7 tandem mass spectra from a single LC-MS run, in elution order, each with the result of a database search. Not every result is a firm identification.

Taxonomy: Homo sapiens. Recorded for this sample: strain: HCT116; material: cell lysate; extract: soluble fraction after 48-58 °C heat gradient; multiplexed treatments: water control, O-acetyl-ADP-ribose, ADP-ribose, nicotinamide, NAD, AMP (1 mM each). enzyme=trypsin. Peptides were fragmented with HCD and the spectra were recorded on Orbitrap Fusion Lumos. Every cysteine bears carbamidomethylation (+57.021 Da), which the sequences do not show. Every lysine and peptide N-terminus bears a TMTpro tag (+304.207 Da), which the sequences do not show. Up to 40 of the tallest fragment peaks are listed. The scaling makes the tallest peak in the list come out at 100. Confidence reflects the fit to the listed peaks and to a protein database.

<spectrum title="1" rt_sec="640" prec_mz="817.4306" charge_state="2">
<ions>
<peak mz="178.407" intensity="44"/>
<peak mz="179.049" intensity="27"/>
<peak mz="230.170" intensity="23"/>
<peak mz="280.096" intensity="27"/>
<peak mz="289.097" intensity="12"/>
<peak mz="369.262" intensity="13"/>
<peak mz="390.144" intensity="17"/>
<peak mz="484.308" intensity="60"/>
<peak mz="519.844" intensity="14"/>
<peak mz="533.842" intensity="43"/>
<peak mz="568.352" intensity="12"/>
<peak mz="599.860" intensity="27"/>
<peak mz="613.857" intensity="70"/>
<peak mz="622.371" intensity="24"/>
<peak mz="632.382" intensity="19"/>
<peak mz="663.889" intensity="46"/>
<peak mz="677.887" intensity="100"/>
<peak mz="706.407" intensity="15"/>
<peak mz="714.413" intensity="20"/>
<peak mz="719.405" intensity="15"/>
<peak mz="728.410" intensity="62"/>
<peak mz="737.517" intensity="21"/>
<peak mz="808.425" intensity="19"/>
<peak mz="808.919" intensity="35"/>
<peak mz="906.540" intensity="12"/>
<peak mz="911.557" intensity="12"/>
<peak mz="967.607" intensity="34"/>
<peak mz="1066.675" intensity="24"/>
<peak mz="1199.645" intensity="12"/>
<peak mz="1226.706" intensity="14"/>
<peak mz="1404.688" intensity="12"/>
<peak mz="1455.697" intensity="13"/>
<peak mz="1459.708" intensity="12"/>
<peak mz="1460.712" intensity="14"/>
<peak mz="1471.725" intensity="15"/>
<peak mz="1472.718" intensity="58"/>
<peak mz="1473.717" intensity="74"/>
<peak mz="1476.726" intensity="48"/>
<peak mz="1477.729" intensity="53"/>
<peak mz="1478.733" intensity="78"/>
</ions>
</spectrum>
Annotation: 179.049 [y1 +C] | 280.096 [y2 +T] | 737.517 [b1 +K] | 967.607 [b3 +TE] | 1066.675 [b4 +V] | 533.842 [b4²⁺] | 1226.706 [b5 +C] | 613.857 [b5²⁺] | 677.887 [b6²⁺ +Q] | 728.410 [b7²⁺ +T] | 390.144 [y3-H2O] | 719.405 [b7-H2O²⁺] | 808.425 [prec-H2O²⁺] | 808.919 [prec-NH3²⁺] | 289.097 [internal-CQ]
Best match: KTEVCQTC
Confidence: confident
Theoretical neutral mass: 1632.8461 Da
Intensity explained: 42%
Cleavages seen: 6 of 7
Source protein: Pre-mRNA-splicing factor RBM22 (RBM22, Q9NW64)

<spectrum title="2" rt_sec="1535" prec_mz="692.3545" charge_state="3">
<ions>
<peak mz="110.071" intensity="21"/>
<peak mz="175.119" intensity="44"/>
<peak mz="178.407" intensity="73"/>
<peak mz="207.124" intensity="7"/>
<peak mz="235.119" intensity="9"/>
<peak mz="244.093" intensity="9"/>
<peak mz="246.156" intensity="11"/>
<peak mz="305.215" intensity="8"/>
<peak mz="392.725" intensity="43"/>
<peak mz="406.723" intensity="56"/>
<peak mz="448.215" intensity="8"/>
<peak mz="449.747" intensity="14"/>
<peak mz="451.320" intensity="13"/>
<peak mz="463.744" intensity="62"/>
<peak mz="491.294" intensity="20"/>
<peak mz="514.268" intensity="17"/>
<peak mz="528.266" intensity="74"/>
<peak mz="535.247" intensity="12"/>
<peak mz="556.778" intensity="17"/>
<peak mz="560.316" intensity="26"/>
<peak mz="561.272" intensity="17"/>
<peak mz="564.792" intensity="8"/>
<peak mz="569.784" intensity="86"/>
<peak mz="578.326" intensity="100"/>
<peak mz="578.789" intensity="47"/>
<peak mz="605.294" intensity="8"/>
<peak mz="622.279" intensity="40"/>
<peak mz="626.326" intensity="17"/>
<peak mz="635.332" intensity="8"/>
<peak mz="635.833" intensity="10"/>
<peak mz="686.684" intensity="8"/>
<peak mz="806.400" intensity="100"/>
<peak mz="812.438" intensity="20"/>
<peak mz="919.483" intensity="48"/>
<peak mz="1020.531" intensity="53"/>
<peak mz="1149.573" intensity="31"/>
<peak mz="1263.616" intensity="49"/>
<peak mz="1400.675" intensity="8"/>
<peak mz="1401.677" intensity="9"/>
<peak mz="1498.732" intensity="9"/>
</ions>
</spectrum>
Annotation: 175.119 [y1 +R] | 448.215 [y4 +GTD] | 535.247 [y5 +S] | 622.279 [y6 +S] | 806.400 [y8 +LA] | 919.483 [y9 +I] | 1020.531 [y10 +T] | 1149.573 [y11 +E] | 1263.616 [y12 +N] | 1400.675 [y13 +H] | 491.294 [b1 +W] | 578.326 [b2 +S] | 812.438 [b4 +PH] | 406.723 [b4²⁺] | 463.744 [b5²⁺ +N] | 528.266 [b6²⁺ +E] | 578.789 [b7²⁺ +T] | 635.332 [b8²⁺ +I] | 560.316 [b2-H2O] | 569.784 [b7-H2O²⁺] | 626.326 [b8-H2O²⁺] | 686.684 [prec-NH3³⁺] | 207.124 [internal-PH-CO] | 235.119 [internal-PH] | 244.093 [internal-NE] | 110.071 [immonium H] | 305.215 [whole tag] | 635.833 [b8²⁺ iso1] | 1401.677 [y13 iso1]
Best match: WSPHNETILASSGTDR
Confidence: confident
Theoretical neutral mass: 2074.0404 Da
Intensity explained: 81%
Cleavages seen: 12 of 15

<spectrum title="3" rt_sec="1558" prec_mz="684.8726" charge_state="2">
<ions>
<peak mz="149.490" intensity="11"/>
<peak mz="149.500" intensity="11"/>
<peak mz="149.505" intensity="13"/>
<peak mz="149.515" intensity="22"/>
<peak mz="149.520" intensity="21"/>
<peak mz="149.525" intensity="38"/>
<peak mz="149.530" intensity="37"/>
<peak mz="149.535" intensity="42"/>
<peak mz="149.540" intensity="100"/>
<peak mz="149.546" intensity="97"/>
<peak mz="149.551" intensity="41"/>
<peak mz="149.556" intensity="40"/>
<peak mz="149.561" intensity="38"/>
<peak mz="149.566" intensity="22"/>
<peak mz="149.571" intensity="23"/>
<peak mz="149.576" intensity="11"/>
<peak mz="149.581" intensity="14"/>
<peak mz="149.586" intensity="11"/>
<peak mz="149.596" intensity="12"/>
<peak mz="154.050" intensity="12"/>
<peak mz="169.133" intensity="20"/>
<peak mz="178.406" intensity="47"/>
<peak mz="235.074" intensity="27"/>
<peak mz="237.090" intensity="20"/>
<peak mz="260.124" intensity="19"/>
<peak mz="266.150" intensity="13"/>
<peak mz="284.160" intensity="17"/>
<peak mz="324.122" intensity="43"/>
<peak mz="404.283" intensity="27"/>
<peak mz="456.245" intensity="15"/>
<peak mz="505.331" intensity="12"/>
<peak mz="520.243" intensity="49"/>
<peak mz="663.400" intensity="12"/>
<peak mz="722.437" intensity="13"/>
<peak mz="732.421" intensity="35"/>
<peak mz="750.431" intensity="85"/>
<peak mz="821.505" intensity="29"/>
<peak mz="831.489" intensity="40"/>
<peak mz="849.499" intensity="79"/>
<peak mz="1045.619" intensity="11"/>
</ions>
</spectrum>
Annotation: 237.090 [y2 +M(ox)A] | 324.122 [y3 +S] | 520.243 [y5 +PV] | 404.283 [b1 +V] | 505.331 [b2 +T] | 663.400 [b4 +TG] | 750.431 [b5 +S] | 849.499 [b6 +V] | 1045.619 [b8 +PV] | 260.124 [y3-CH4SO] | 456.245 [y5-CH4SO] | 732.421 [b5-H2O] | 831.489 [b6-H2O] | 722.437 [a5] | 821.505 [a6] | 266.150 [internal-SVP-H2O] | 284.160 [internal-SVP]
Best match: VTTGSVPVSM(ox)A
Confidence: confident
Theoretical neutral mass: 1367.7291 Da
Intensity explained: 42%
Cleavages seen: 7 of 10
Source protein: Integrin alpha-2 (ITGA2, P17301)

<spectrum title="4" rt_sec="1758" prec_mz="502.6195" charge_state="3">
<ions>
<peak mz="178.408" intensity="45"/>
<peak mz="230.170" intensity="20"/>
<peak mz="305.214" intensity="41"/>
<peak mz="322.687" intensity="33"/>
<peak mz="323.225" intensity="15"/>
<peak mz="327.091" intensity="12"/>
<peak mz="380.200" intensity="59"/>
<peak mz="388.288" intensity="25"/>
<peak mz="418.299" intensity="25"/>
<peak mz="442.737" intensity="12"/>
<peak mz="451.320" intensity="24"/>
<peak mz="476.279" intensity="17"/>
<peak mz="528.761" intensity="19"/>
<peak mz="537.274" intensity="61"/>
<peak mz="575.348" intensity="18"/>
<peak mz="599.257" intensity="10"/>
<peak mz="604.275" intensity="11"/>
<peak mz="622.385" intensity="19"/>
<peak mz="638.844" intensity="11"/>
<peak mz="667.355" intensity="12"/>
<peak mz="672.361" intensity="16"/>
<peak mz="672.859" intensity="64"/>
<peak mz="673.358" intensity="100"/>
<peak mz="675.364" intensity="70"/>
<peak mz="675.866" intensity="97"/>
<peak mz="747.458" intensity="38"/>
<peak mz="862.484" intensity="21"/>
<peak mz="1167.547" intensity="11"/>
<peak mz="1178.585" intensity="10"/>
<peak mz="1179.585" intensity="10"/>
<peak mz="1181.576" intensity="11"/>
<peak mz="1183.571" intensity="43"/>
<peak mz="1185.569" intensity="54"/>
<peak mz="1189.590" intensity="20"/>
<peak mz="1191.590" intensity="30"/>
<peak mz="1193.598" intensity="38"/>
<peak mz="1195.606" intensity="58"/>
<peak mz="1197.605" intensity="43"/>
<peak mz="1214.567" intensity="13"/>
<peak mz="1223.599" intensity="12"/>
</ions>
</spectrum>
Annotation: 451.320 [y1 +K] | 622.385 [y3 +GN] | 380.200 [y4²⁺ +D(na)] | 418.299 [b1 +L] | 747.458 [b4 +LTD] | 305.214 [whole tag]
Best match: LLTDDGNK plus a sodium ion in place of a proton (+21.982 Da), site not determined
Confidence: tentative

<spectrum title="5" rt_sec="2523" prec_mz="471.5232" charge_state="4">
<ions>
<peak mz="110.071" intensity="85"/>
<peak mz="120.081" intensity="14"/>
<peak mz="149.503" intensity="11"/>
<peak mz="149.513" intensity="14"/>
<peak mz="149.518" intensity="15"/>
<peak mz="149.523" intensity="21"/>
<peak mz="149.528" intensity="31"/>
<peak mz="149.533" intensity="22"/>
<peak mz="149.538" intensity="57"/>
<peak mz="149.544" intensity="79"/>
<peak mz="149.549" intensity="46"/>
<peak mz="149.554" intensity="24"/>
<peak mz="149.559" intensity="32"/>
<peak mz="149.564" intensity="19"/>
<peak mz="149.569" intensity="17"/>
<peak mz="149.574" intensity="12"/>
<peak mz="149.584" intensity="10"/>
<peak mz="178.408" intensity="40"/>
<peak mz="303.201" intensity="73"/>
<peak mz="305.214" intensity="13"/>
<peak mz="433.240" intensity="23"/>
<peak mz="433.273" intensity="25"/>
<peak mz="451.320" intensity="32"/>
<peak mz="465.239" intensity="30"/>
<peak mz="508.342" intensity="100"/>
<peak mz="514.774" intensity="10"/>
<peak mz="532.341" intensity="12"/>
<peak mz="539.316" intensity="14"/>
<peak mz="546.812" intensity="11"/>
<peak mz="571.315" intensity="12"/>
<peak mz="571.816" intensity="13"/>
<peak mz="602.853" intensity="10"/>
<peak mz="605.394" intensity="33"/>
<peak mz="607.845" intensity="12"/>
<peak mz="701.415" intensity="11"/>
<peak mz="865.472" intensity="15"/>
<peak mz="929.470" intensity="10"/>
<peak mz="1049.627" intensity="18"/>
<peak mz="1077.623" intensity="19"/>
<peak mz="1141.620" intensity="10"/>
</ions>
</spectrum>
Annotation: 451.320 [y1 +K] | 508.342 [y2 +G] | 605.394 [y3 +P] | 303.201 [y3²⁺] | 602.853 [y8²⁺] | 433.273 [b1 +Q] | 929.470 [b5] | 1141.620 [b7 +VL] | 865.472 [b5-CH4SO] | 1077.623 [b7-CH4SO] | 110.071 [immonium H] | 305.214 [whole tag]
Best match: QM(ox)VIDVLHPGK with a sodium ion in place of a proton (+21.982 Da) (unlocalised)
Confidence: fairly confident
Source protein: Small ribosomal subunit protein eS24 (RPS24, P62847)

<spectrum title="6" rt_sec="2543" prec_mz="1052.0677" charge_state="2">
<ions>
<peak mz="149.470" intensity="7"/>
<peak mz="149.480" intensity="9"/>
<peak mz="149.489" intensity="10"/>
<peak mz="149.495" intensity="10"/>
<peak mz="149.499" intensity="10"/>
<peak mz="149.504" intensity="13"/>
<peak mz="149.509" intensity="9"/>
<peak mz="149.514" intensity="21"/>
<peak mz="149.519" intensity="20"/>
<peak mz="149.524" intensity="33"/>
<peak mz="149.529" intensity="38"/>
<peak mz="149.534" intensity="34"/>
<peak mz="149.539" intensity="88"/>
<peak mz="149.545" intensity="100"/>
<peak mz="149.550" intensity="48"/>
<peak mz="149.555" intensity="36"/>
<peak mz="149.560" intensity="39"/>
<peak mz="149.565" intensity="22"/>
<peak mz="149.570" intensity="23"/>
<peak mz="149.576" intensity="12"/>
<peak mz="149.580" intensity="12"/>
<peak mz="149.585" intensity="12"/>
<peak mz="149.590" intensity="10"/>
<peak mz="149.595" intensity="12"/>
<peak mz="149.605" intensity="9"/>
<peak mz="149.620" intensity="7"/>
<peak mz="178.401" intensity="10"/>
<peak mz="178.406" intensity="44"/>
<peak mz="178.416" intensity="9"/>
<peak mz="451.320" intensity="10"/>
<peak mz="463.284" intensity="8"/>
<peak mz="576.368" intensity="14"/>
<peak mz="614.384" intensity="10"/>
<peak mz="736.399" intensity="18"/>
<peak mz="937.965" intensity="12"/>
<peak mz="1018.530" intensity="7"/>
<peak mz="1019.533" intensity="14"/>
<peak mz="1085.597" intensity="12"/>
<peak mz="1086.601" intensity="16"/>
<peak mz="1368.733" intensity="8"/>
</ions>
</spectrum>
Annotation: 451.320 [y1 +K] | 614.384 [y2 +Y] | 1085.597 [y6] | 463.284 [b2 +SA] | 576.368 [b3 +L] | 736.399 [b4 +C] | 1018.530 [b7 +PAN] | 1086.601 [y6 iso1]
Best match: SALCPANPTCIYK
Confidence: leaning

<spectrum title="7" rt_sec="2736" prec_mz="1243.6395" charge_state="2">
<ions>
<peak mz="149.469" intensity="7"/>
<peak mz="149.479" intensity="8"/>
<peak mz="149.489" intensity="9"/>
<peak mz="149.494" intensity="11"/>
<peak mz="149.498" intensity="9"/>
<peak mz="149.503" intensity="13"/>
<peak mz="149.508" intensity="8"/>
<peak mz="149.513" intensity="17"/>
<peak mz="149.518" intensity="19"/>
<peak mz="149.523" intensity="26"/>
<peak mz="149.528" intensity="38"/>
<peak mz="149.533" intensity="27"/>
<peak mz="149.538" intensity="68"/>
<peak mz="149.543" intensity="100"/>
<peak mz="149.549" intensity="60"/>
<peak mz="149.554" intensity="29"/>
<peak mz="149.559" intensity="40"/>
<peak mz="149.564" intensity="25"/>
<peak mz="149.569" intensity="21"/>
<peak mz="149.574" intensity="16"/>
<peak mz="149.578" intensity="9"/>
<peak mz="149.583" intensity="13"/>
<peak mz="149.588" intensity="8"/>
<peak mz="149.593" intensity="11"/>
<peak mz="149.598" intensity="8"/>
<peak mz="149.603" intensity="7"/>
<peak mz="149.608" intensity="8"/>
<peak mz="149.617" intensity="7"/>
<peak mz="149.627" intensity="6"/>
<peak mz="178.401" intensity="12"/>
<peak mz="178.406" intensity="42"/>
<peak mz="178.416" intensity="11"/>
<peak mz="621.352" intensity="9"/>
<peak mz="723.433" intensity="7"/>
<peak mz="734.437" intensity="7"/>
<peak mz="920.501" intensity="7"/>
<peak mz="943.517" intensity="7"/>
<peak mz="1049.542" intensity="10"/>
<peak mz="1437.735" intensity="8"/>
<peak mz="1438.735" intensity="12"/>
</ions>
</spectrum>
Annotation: 723.433 [y5] | 943.517 [y7 +GY] | 1437.735 [y11] | 621.352 [b3 +STQ] | 734.437 [b4 +L] | 920.501 [b6 +GE] | 1049.542 [b7 +E] | 1438.735 [y11 iso1]
Best match: STQLGEEPFSYGYGGTGK
Confidence: fairly confident
Theoretical neutral mass: 2485.2622 Da
Intensity explained: 9%
Cleavages seen: 6 of 17
Source protein: Heterogeneous nuclear ribonucleoprotein U-like protein 1 (HNRNPUL1, Q9BUJ2)